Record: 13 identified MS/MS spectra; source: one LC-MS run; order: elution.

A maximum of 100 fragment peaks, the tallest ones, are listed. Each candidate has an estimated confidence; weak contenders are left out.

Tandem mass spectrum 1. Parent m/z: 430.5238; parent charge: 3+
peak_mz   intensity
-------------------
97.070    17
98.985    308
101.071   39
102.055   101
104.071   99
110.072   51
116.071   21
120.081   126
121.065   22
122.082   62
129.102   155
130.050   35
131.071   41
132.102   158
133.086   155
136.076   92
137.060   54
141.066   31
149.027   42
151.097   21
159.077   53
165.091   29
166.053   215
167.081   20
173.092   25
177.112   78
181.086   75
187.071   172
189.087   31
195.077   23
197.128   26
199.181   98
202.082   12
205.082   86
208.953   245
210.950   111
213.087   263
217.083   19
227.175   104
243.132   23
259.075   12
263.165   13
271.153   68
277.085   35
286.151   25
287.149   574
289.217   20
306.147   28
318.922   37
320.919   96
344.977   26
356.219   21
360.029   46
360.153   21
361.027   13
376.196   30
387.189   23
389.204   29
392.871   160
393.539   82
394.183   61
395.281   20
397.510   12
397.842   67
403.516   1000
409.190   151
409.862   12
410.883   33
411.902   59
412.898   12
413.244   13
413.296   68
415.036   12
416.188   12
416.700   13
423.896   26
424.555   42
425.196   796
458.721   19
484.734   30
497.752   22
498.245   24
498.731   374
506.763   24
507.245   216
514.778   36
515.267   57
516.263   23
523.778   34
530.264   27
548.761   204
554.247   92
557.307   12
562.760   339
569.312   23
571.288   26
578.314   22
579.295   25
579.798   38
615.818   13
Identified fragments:
101.07,imm(Q)
102.06,imm(E)
120.08,imm(F)
136.08,imm(Y)
166.05,y1+
277.09,y2-NH3+
409.19,prec-CH4SO+++
416.19,b6-H2O++
425.20,b6++
498.73,b7++
554.25,b8-NH3++
562.76,b8++
Candidates, best first:
1. YERREDFQM[Oxidation]: 0.85

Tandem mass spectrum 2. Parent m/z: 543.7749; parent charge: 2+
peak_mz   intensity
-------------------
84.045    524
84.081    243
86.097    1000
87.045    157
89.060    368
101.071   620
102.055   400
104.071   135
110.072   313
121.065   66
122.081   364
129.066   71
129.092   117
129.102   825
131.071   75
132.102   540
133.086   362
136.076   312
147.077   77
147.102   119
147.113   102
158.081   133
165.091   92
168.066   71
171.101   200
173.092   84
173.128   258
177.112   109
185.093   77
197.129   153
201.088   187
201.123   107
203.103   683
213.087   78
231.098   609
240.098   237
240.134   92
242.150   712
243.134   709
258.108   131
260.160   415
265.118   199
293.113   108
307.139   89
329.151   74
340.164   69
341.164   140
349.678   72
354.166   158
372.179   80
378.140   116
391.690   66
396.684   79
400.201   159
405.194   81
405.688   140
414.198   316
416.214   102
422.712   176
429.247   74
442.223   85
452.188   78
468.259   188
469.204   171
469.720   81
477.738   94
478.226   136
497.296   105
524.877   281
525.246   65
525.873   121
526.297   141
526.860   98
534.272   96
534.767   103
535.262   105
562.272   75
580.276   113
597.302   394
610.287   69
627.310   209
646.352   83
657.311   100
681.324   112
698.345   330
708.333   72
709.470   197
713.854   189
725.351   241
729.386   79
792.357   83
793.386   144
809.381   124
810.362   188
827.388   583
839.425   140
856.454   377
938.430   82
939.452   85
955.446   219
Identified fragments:
84.05,imm(E-H2O)
84.08,imm(K-NH3)
86.10,imm(L/I)
101.07,imm(Q)
102.06,imm(E)
132.10,y1+
203.10,a2+
213.09,b2-H2O+
231.10,b2+
242.15,y2-H2O+
243.13,y2-NH3+
260.16,y2+
340.16,int GPNA
341.16,b7-NH3++
349.68,b7++
372.18,y3-NH3+
405.19,b8-H2O++
405.69,b8-NH3++
414.20,b8++
416.21,b4+
469.72,b9-NH3++
478.23,b9++
534.77,prec-H2O++
535.26,prec-NH3++
610.29,b6-NH3+
627.31,b6+
681.32,b7-NH3+
698.35,b7+
809.38,b8-H2O+
810.36,b8-NH3+
827.39,b8+
839.43,y8-NH3+
856.45,y8+
938.43,b9-NH3+
955.45,b9+
Candidates, best first:
1. TEKGPNAEQL: 0.99

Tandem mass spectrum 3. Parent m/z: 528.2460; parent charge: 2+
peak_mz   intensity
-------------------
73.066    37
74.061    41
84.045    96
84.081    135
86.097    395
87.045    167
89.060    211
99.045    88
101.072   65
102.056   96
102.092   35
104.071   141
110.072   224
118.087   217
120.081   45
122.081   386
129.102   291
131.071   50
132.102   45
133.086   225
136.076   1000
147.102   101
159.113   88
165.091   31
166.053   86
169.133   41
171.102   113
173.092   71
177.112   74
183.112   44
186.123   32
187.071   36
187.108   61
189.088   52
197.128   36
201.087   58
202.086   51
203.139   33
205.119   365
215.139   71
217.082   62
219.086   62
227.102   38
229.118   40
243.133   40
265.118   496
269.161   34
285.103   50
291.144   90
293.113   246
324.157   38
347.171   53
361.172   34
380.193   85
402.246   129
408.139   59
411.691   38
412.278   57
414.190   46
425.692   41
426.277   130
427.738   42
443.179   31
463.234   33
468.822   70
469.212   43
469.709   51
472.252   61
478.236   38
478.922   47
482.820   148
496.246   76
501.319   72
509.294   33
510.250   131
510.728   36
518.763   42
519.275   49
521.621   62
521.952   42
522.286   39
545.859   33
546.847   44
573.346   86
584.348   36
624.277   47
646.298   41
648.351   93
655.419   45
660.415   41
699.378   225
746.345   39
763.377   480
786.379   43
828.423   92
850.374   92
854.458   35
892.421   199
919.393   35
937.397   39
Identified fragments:
84.05,imm(E-H2O)
101.07,imm(Q)
102.06,imm(E)
118.09,y1+
136.08,imm(Y)
229.12,y2-NH3+
265.12,a2+
293.11,b2+
402.25,y3+
408.14,b3+
469.71,b7++
496.25,prec-CH4SO++
501.32,y4+
648.35,y5+
699.38,y6-CH4SO+
746.35,y6-NH3+
763.38,y6+
828.42,y7-CH4SO+
892.42,y7+
Candidates, best first:
1. YEDM[Oxidation]VRQV: 0.99

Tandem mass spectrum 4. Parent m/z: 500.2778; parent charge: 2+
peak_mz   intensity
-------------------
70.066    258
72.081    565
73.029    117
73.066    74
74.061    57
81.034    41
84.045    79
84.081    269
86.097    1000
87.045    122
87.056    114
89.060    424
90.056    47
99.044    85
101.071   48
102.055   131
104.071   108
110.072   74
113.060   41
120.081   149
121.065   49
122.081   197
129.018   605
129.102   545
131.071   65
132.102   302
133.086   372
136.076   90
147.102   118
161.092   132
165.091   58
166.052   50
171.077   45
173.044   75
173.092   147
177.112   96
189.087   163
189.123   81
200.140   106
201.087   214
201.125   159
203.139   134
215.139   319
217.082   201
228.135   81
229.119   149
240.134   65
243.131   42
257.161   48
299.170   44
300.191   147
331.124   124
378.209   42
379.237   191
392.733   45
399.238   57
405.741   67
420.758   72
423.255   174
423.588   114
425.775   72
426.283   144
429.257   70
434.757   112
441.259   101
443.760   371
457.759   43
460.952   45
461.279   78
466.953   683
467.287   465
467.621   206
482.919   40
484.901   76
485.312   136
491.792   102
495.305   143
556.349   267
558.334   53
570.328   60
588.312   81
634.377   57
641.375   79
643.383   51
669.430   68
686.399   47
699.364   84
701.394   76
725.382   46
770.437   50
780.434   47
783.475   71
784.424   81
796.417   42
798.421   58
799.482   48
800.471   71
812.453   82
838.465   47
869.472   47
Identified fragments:
70.07,imm(P)
84.05,imm(E-H2O)
84.08,imm(K-NH3)
86.10,imm(L/I)
87.06,imm(N)
102.06,imm(E)
132.10,y1+
189.09,a2+
203.14,y2+
217.08,b2+
257.16,int AGK
299.17,int NLA
300.19,y3+
331.12,b3+
485.31,y5+
556.35,y6+
669.43,y7+
783.48,y8+
Candidates, best first:
1. SENLAGKPAL: 0.99

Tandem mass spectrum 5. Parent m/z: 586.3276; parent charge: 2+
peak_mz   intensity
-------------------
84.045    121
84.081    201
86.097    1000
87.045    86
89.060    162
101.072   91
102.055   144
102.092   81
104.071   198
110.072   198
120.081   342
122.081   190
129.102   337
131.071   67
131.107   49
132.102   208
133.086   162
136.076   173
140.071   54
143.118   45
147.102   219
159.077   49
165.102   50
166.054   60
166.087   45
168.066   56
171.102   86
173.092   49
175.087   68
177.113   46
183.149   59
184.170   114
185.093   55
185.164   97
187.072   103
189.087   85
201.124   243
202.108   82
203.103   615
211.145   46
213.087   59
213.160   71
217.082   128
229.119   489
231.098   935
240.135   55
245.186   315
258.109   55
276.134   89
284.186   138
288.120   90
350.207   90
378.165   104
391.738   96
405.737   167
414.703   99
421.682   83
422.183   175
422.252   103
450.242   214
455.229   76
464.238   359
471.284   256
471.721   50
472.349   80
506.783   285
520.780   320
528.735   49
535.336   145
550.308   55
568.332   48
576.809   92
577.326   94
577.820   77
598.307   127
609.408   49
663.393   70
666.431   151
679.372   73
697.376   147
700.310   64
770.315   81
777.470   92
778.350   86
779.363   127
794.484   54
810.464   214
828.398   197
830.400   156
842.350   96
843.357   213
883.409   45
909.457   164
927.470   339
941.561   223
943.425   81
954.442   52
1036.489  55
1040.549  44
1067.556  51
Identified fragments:
84.05,imm(E-H2O)
84.08,imm(K-NH3)
86.10,imm(L/I)
101.07,imm(Q)
102.06,imm(E)
110.07,imm(H)
120.08,imm(F)
132.10,y1+
185.16,int VI-CO
203.10,a2+
213.09,b2-H2O+
213.16,int VI
231.10,b2+
245.19,y2+
276.13,int FQ
378.17,b3+
414.70,b7++
422.25,int GHKV
455.23,b8-H2O++
464.24,b8++
471.28,y8++
472.35,y4+
520.78,b9++
577.33,prec-H2O++
577.82,prec-NH3++
609.41,y5+
666.43,y6+
700.31,b6+
777.47,y7-NH3+
794.48,y7+
828.40,b7+
909.46,b8-H2O+
927.47,b8+
941.56,y8+
1040.55,b9+
Candidates, best first:
1. TEFQGHKVIL: 0.99

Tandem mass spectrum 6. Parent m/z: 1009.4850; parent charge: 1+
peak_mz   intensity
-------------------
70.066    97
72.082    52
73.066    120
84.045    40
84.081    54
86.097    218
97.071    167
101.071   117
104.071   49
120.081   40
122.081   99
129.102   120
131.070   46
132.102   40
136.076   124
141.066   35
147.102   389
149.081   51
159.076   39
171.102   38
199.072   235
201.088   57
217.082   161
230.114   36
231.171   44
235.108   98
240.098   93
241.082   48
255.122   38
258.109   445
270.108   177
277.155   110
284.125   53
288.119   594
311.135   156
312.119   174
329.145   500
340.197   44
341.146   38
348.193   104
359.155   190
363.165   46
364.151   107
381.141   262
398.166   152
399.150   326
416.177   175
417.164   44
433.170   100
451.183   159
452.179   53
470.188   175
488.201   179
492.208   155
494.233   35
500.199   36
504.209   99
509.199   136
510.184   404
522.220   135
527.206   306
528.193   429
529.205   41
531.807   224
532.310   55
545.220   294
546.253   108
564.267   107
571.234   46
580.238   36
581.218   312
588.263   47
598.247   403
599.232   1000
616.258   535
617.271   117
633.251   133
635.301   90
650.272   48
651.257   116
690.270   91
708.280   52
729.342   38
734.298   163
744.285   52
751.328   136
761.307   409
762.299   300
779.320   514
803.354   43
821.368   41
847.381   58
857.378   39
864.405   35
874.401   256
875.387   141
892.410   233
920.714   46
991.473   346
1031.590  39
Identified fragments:
72.08,imm(V)
84.05,imm(E-H2O)
86.10,imm(L/I)
101.07,a1+
136.08,imm(Y)
141.07,int AS-H2O
159.08,int AS
199.07,int SE-H2O
201.09,int EA
217.08,int SE
230.11,a2+
231.17,y2+
235.11,int AY
258.11,b2+
270.11,int EAS-H2O
277.16,int YL
288.12,int EAS
329.15,b3+
348.19,int AYL
359.16,int ASEA
364.15,int EAY
398.17,b4-H2O+
399.15,b4-NH3+
416.18,b4+
417.16,int EASE
451.18,int SEAY
527.21,b5-H2O+
528.19,b5-NH3+
545.22,b5+
588.26,a6+
598.25,b6-H2O+
599.23,b6-NH3+
616.26,b6+
751.33,a7+
761.31,b7-H2O+
762.30,b7-NH3+
779.32,b7+
864.41,a8+
874.40,b8-H2O+
875.39,b8-NH3+
892.41,b8+
991.47,prec-H2O+
Candidates, best first:
1. QEASEAYLV: 0.99

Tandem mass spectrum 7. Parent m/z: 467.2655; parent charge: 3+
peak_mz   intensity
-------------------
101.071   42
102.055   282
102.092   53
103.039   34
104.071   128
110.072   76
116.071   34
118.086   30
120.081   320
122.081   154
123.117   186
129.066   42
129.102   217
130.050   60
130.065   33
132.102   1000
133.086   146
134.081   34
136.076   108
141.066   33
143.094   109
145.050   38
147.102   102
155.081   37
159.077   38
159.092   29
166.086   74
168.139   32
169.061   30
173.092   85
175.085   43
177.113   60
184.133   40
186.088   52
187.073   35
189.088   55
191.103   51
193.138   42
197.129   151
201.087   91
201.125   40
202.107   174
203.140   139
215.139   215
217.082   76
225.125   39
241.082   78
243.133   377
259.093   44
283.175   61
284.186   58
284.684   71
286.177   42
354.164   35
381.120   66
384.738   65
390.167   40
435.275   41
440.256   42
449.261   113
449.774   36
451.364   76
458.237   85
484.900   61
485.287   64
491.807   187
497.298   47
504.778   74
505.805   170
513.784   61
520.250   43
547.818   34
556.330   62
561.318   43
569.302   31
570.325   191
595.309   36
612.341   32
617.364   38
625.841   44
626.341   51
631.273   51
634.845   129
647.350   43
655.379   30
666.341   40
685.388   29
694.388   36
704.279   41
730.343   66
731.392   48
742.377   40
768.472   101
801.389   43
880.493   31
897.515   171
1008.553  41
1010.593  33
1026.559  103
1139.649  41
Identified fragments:
101.07,imm(Q)
102.06,imm(E)
132.10,y1+
177.11,b3-H2O++
215.14,a2+
225.13,b2-H2O+
243.13,b2+
384.74,b6++
440.26,b7-H2O++
449.26,b7++
505.81,b8++
561.32,b9-H2O++
570.33,b9++
625.84,b10-H2O++
626.34,b10-H2O++ M+1
634.85,b10++
768.47,b6+
880.49,b7-NH3+
897.52,b7+
1010.59,b8+
1139.65,b9+
Candidates, best first:
1. LEKRLQEIEEL: 0.98

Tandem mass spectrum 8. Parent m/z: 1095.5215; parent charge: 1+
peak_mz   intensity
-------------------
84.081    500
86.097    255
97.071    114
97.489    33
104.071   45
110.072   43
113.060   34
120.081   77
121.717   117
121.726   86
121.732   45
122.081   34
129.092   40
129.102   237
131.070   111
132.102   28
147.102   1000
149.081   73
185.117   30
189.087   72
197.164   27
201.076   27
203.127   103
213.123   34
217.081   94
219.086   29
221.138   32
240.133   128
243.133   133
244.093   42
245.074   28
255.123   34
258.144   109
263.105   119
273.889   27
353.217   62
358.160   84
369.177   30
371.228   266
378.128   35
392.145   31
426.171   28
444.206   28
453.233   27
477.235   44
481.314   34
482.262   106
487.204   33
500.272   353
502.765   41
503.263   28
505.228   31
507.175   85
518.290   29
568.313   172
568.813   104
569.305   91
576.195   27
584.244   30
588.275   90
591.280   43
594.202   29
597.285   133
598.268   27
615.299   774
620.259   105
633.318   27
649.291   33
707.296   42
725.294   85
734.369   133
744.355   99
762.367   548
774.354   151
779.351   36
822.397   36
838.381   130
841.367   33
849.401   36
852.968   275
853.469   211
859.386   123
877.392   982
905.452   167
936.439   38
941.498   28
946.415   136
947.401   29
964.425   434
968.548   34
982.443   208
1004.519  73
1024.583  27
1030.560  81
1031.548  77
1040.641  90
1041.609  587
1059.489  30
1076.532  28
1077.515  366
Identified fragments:
84.08,imm(K-NH3)
86.10,imm(L/I)
120.08,imm(F)
132.10,y1+
217.08,int ED-CO
243.13,int EI
245.07,int ED
258.14,b2+
358.16,int IED
371.23,b3+
378.13,int DFD
392.15,int EDF
482.26,b4-H2O+
487.20,int EIED
500.27,b4+
505.23,int IEDF
507.18,int EDFD
597.29,b5-H2O+
598.27,b5-NH3+
615.30,b5+
725.29,y6+
734.37,a6+
744.36,b6-H2O+
762.37,b6+
838.38,y7+
849.40,a7+
859.39,b7-H2O+
877.39,b7+
946.42,b8-H2O+
947.40,b8-NH3+
964.43,b8+
1077.52,prec-H2O+
Candidates, best first:
1. KEIEDFDSL: 0.99

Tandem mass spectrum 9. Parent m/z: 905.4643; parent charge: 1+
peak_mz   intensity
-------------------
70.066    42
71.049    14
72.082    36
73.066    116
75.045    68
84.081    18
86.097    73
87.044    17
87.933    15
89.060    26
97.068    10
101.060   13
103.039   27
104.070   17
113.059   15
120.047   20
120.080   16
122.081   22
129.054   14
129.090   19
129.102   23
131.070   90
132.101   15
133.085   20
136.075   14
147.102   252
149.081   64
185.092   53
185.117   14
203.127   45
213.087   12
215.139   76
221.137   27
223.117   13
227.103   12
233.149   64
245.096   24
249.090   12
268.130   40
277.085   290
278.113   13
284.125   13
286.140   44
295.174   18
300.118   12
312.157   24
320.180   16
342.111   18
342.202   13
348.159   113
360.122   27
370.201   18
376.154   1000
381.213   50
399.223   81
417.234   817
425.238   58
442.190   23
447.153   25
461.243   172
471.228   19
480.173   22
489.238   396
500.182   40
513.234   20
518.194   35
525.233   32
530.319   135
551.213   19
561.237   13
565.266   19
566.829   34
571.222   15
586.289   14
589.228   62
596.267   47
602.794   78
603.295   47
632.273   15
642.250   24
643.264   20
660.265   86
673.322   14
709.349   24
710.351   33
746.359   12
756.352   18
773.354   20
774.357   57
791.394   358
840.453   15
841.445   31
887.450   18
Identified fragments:
70.07,imm(P)
72.08,imm(V)
86.10,imm(L/I)
120.05,a1+
132.10,y1+
185.09,int PS
213.09,b2-CH4SO+
215.14,y2-H2O+
233.15,y2+
249.09,a2+
268.13,int PST-H2O
277.09,b2+
286.14,int PST
312.16,b3-CH4SO+
320.18,y3+
342.20,int EVI
348.16,a3+
376.15,b3+
399.22,y4-H2O+
417.23,y4+
425.24,b4-CH4SO+
461.24,a4+
471.23,b4-H2O+
489.24,b4+
530.32,y5+
586.29,b5+
673.32,b6+
756.35,b7-H2O+
887.45,prec-H2O+
Candidates, best first:
1. M[Oxidation]EVIPSTL: 0.99

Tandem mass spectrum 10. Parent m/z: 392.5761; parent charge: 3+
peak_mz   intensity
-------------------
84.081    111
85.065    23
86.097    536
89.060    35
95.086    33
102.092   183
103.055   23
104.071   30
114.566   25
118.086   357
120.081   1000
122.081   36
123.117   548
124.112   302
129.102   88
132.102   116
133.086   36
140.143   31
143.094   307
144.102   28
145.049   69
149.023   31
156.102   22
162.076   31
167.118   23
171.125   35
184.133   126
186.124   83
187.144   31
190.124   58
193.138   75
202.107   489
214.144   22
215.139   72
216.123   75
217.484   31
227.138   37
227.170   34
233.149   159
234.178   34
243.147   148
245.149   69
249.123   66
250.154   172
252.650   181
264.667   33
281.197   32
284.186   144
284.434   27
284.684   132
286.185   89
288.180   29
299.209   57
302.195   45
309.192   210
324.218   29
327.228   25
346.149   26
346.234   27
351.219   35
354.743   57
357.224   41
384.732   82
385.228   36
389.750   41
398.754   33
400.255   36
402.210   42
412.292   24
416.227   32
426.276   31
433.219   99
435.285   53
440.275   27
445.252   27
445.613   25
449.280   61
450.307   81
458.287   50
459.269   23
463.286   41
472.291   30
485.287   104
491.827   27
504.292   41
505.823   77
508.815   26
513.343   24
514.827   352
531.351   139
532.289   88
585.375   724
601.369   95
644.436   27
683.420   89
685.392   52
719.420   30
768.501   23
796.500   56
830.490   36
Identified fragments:
84.08,imm(K-NH3)
86.10,imm(L/I)
120.08,imm(F)
132.10,y1+
215.14,y2-H2O+
233.15,y2+
249.12,a2+
299.21,int LGK
346.23,y3+
400.26,int GKIT
412.29,int LGKI
433.22,b3+
450.31,y8++
463.29,b8-H2O++
472.29,b8++
504.29,a4+
505.82,y9-H2O++
513.34,y5-H2O+
514.83,y9++
531.35,y5+
532.29,b4+
644.44,y6+
830.49,b7+
Candidates, best first:
1. FERVLGKITL: 0.99

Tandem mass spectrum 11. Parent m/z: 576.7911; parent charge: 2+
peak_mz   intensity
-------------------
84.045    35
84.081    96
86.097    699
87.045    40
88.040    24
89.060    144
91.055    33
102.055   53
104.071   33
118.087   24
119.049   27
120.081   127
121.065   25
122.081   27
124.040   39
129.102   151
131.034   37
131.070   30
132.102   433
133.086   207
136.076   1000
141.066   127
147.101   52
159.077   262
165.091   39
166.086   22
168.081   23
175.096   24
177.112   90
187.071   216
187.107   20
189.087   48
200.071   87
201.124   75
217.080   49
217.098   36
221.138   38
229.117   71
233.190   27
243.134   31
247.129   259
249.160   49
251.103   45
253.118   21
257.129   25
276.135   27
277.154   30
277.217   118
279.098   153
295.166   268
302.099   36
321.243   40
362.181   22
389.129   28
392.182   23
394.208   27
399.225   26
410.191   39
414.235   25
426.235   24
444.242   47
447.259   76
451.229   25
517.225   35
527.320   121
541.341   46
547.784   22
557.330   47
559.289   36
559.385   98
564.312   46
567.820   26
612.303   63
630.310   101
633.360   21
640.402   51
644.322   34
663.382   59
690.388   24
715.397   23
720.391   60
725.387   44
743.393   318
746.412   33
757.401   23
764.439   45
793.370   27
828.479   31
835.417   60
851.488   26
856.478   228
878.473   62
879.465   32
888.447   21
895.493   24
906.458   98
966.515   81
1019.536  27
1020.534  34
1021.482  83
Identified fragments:
84.05,imm(E-H2O)
84.08,imm(K-NH3)
86.10,imm(L/I)
88.04,imm(D)
102.06,imm(E)
132.10,y1+
136.08,imm(Y)
159.08,a2+
187.07,b2+
229.12,y2-H2O+
247.13,y2+
249.16,int IY-CO
251.10,int YD-CO
277.15,int IY
279.10,int YD
302.10,b3+
389.13,b4+
392.18,y3-H2O+
410.19,y3+
517.23,b5+
612.30,b6-H2O+
630.31,b6+
715.40,a7+
725.39,b7-H2O+
743.39,b7+
851.49,y7+
888.45,b8-H2O+
906.46,b8+
966.52,y8+
1021.48,b9+
Candidates, best first:
1. GEDSKLIYDL: 0.99

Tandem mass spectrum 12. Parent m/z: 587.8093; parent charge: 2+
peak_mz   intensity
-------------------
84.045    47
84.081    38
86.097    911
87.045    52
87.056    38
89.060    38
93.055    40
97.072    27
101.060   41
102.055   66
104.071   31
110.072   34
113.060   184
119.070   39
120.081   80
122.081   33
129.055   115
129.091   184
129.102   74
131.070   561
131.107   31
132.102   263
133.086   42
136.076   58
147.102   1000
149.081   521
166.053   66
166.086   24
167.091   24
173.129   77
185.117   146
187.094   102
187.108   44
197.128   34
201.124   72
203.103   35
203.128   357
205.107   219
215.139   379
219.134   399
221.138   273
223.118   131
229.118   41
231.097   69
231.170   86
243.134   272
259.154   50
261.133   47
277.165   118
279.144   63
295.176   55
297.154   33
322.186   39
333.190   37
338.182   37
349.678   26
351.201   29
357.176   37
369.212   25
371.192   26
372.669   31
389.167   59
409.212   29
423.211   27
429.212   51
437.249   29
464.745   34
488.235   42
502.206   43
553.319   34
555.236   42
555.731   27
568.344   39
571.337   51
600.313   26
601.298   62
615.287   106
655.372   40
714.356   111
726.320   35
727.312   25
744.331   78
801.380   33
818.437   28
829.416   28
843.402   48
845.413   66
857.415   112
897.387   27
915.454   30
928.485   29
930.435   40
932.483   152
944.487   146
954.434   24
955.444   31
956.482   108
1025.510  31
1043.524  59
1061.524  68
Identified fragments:
84.05,imm(E-H2O)
86.10,imm(L/I)
87.06,imm(N)
102.06,imm(E)
110.07,imm(H)
132.10,y1+
136.08,imm(Y)
201.12,y2-H2O+
215.14,a2+
219.13,y2+
243.13,b2+
338.18,int SHL
357.18,b3+
372.67,b6++
429.21,b7++
437.25,int SHLV
502.21,int NYSH
568.34,y5+
655.37,y6+
726.32,b6-H2O+
727.31,b6-NH3+
744.33,b6+
818.44,y7+
829.42,a7+
857.42,b7+
915.45,y8-NH3+
928.49,a8+
932.48,y8+
956.48,b8+
1025.51,b9-H2O+
1043.52,b9+
1061.52,y9+
Candidates, best first:
1. LENYSHLVSL: 0.99

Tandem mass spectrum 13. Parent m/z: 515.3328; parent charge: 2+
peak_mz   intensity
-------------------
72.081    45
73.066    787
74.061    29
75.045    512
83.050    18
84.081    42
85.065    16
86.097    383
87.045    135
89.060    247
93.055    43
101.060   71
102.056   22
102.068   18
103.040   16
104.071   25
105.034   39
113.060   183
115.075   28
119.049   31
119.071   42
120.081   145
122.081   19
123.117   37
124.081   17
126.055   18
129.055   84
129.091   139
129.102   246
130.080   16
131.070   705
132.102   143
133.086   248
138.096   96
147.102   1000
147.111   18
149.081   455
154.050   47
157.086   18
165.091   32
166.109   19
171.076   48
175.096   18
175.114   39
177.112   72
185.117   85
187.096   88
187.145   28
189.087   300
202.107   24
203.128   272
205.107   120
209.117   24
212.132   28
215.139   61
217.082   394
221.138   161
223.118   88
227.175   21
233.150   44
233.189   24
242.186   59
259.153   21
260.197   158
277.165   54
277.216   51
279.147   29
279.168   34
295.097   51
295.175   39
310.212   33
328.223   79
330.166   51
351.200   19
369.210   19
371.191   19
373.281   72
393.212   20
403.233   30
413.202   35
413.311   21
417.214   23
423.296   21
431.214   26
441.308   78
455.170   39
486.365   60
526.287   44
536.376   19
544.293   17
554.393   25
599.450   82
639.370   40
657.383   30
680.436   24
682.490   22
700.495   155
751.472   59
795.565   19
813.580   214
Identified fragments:
74.06,imm(T)
84.08,imm(K-NH3)
86.10,imm(L/I)
102.06,imm(E)
132.10,y1+
189.09,a2+
217.08,b2+
242.19,y2-H2O+
260.20,y2+
310.21,int LTL-H2O
328.22,int LTL
330.17,b3+
373.28,y3+
413.20,b4-H2O+
431.21,b4+
441.31,int LTLL
486.37,y4+
526.29,b5-H2O+
544.29,b5+
599.45,y5+
639.37,b6-H2O+
657.38,b6+
682.49,y6-H2O+
700.50,y6+
795.57,y7-H2O+
813.58,y7+
Candidates, best first:
1. SELTLLLKI: 0.99

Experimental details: Origin (species): Homo sapiens. The study asks how the aminopeptidase ERAP2 shapes the peptide repertoire presented by HLA-B*40:02, an MHC class I allele linked to ankylosing spondylitis. HLA-B*40:02-bound peptides from wild-type and CRISPR ERAP2-knockout C1R-B*40:02 transfectant cells were compared by label-free quantitative LC-MS/MS, with three independent preparations per cell line. Sample conditions: strain: HMy2.C1R transfected with HLA-B*40:02; material: B lymphoblastoid cells; extract: HLA class I-bound peptides (W6/32 immunoaffinity, acid elution). These peptides were analyzed without prior protease digestion. Spectra were recorded on Q Exactive using HCD fragmentation.